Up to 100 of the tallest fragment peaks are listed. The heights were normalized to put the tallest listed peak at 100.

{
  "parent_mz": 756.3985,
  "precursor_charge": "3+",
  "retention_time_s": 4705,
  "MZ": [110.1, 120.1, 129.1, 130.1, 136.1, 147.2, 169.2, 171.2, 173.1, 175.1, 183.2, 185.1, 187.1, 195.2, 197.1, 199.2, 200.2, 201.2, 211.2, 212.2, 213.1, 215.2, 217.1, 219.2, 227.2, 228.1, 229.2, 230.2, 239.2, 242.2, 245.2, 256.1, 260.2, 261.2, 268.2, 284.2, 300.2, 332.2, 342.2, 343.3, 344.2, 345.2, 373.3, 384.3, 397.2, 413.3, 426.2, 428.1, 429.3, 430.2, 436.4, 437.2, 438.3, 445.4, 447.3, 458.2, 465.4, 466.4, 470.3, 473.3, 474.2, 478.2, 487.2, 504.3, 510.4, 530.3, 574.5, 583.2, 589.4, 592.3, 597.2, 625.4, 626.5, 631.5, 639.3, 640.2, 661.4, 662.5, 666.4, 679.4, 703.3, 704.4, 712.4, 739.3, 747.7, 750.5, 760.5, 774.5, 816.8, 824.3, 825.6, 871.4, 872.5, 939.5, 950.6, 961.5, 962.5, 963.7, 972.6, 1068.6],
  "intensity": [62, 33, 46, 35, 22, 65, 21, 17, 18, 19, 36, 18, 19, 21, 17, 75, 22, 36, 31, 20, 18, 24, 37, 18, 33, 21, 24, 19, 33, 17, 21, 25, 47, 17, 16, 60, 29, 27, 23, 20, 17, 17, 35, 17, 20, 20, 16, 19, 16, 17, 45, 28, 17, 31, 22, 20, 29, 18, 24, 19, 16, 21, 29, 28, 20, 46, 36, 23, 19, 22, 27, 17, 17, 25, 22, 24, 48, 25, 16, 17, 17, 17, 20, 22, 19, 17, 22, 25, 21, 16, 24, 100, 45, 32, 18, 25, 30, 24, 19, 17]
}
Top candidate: LDLLHSVTAESETPLSEGQLK [0.99]
Chemical formula: C98H163N25O36
Calculated monoisotopic mass: 2266.1693 Da
Error: +1.9 ppm
Share of listed intensity explained: 31%
Backbone bonds with an ion: 13 of 20
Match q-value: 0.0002
Order not shown by the fragments: L1-D2, L4-H5, V7-A9, E10-E12, G18-Q19
Interpreted peaks: 871.4 -> y(8), 147.2 -> y(1), 110.1 -> Imm-H, 661.4 -> y(6), 260.2 -> y(2), 129.1 -> y(1)-H2O, 872.5 -> y(8) isotope, 436.4 -> y(8) 2+, 201.2 -> a(2), 574.5 -> y(5), 211.2 -> b(2)-H2O, 445.4 -> y(4), 662.5 -> y(6) isotope, 774.5 -> y(7), 229.2 -> b(2), 342.2 -> b(3), 592.3 -> b(5), 760.5 -> b(7)-H2O, 972.6 -> y(9), 747.7 -> b(14) 2+, 950.6 -> b(9), 679.4 -> b(6)

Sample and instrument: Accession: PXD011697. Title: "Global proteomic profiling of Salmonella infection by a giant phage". The sample was sourced from Salmonella phage SPN3US. For digestion, trypsin was used. Spectra were acquired on Orbitrap Fusion Lumos. Low-resolution MS/MS; allow 0.5 m/z on fragment masses.